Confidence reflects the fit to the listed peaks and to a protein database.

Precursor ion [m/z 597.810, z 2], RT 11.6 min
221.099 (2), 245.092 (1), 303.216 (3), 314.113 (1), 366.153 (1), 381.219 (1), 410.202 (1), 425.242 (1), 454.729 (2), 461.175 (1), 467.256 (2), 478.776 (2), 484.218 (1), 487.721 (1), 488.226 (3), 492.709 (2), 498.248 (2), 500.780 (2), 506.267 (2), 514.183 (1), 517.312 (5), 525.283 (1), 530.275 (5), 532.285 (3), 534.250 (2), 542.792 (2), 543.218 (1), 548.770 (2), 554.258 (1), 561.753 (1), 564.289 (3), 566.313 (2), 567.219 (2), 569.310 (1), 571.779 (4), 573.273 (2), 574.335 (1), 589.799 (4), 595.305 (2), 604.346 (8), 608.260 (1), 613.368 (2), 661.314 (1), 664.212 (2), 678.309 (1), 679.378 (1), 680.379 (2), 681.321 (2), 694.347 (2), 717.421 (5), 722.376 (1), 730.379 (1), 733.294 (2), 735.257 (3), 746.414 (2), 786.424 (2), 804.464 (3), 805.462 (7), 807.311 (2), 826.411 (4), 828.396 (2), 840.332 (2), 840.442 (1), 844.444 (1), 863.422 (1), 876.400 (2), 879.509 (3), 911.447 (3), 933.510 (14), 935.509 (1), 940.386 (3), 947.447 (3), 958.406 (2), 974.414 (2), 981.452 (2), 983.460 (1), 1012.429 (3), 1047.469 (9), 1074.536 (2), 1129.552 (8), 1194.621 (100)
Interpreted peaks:
303.216,y2+ +KR
517.312,y4+ +VD
604.346,y5+ +S
717.421,y6+ +L
804.464,y7+ +S
933.510,y8+ +E
467.256,y8++
678.309,b6+
245.092,b2-NH3+
461.175,b4-NH3+
573.273,b5-H2O+
1194.621,parent+
Sequences that fit:
1. FNESLSVDKR	confident
Formula: C51H83N15O18
Explained intensity: 49%
Backbone bonds with an ion: 6 of 9
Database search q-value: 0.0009
Observed mass: 1193.605 Da
Stretches of unproven order: F1-N2, V7-D8, K9-R10

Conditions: The sample material stems from Phytophthora nicotianae. Recorded for this sample: material: zoospore flagella membrane fraction; time: zoospore stage; medium: V8 liquid medium, then 2% water agar for 7 days, zoospores released in water; extract: membrane-enriched (Mem-PER), SDS-PAGE gel band in-gel tryptic digest. The peptides result from digestion with trypsin. These spectra were measured on timsTOF Pro.